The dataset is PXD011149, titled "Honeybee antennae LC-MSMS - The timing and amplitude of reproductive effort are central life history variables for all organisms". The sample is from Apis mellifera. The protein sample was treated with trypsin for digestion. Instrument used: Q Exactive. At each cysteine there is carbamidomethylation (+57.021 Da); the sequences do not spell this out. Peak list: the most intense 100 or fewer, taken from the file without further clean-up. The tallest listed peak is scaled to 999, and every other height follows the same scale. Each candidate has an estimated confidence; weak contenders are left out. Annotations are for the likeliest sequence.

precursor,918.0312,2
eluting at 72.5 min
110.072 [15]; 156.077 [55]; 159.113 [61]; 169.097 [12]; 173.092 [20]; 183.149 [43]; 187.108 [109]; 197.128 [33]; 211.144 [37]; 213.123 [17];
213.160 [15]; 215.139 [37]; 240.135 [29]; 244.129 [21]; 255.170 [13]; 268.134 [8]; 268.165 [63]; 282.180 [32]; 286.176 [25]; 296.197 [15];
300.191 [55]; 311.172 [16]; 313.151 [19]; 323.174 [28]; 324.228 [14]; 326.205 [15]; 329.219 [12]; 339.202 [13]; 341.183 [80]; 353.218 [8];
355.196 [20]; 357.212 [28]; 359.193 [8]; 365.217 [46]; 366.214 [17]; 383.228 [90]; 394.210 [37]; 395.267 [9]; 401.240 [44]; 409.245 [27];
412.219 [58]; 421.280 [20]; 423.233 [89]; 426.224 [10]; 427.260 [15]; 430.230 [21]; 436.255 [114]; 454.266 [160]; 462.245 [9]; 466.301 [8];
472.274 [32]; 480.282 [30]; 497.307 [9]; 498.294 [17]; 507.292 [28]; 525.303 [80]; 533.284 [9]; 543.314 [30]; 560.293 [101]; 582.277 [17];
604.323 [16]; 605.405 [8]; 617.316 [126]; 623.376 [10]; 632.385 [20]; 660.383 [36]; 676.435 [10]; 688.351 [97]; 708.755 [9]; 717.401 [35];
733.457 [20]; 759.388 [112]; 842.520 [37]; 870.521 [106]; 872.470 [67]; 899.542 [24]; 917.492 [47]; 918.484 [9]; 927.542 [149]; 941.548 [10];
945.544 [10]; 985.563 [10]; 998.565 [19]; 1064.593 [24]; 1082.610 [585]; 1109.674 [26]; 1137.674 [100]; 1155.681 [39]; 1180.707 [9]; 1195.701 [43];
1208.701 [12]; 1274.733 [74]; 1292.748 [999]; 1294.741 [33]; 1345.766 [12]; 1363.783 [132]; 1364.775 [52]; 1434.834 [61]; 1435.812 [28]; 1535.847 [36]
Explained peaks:
ion	m/z
y1 +H	156.08
y3 +PL	366.21
y4 +G	423.23
y5 +H	560.29
y6 +G	617.32
y7 +A	688.35
y8 +A	759.39
y9 +L	872.47
y10 +L	985.56
y11 +P	1082.61
y12 +L	1195.70
y13 +P	1292.75
y14 +A	1363.78
y15 +A	1434.83
b2 +SV	187.11
b3 +L	300.19
b4 +T	401.24
b5 +A	472.27
b6 +A	543.31
b2-H2O	169.10
b3-H2O	282.18
b4-H2O	383.23
b5-H2O	454.27
b6-H2O	525.30
a2	159.11
internal-TA	173.09
internal-PL-CO	183.15
internal-LT-H2O	197.13
internal-PL	211.14
internal-VL	213.16
internal-LT	215.14
internal-AAP	240.14
internal-TAA	244.13
internal-GPL	268.17
internal-LTA	286.18
internal-LPL	324.23
internal-TAAP	341.18
internal-AAPL	353.22
internal-LTAA	357.21
internal-PLLA	395.27
internal-PLPL	421.28
internal-PLLAA	466.30
internal-PLPLLA	605.41
immonium H	110.07
y14 M+1	1364.78
Proposed peptides:
* SVLTAAPLPLLAAGHGPLH - confident, 99%
Modifications: none
Chemical formula: C85H139N23O22
Calculated monoisotopic mass: 1834.0465 Da
Error: +0.7 ppm
Backbone bonds with an ion: 16 of 18
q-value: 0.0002
From protein: Uncharacterized protein LOC107965367 (LOC107965367, A0A7M7ILH5)
Protein positions: 68-86
Organism: Apis mellifera
Precursor neutral mass: 1834.048 Da